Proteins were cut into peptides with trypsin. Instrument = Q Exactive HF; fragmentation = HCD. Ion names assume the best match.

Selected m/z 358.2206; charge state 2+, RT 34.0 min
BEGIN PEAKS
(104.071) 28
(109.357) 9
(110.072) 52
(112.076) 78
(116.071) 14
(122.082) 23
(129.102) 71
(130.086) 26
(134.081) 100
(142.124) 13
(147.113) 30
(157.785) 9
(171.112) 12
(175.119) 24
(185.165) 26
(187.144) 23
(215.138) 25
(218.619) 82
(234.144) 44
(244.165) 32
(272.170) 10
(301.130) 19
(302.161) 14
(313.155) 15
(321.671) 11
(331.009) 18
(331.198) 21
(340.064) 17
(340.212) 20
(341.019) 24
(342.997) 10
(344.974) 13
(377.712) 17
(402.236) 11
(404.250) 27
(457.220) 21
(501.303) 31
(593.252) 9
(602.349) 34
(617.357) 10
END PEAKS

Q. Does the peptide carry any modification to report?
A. The answer is no.

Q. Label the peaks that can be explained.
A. 129.102 (y1-H2O); 602.349 (y6); 244.165 (y2); 501.303 (y5); 147.113 (y1); 130.086 (y1-NH3); 215.138 (b2); 187.144 (a2); 331.198 (y3); 402.236 (y4)

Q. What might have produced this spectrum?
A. LTVASPK
Posterior probability: 99%